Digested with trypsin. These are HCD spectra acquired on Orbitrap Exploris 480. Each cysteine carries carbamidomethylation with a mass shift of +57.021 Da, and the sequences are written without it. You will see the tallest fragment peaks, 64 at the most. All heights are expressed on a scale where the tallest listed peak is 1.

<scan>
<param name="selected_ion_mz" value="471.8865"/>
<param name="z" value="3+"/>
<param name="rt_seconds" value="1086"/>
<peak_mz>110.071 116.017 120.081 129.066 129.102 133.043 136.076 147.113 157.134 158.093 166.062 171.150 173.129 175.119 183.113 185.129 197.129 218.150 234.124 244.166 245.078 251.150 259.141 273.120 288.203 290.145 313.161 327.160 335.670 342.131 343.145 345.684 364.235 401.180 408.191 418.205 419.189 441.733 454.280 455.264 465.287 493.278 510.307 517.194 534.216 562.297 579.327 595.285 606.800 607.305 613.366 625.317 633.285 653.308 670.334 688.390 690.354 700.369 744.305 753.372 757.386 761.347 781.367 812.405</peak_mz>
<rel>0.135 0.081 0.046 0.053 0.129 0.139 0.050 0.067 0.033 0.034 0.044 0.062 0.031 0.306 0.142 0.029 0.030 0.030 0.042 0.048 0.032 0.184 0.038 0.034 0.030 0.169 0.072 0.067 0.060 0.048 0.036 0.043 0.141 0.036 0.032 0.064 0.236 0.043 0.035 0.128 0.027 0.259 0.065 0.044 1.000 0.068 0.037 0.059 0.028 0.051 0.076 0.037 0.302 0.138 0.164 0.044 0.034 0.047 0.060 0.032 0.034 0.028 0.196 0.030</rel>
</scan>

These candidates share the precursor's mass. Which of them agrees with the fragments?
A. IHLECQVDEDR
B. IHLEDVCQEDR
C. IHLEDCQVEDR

A, peptide IHLECQVDEDR. Matched b and y fragment ions: 12 for A, 6 for B and 6 for C.

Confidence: 99%
Fragment assignments: 534.22 (y4); 175.12 (y1); 633.29 (y5); 493.28 (b4); 419.19 (y3); 781.37 (b6); 251.15 (b2); 290.15 (y2); 364.24 (b3); 133.04 (imm(C(cam))); 653.31 (b5); 110.07 (imm(H)); 327.16 (b5(2+)); 517.19 (y4-17); 625.32 (a5); 401.18 (y3-18); 273.12 (y2-17); 158.09 (y1-17); 753.37 (a6); 245.08 (internal DE); 761.35 (y6)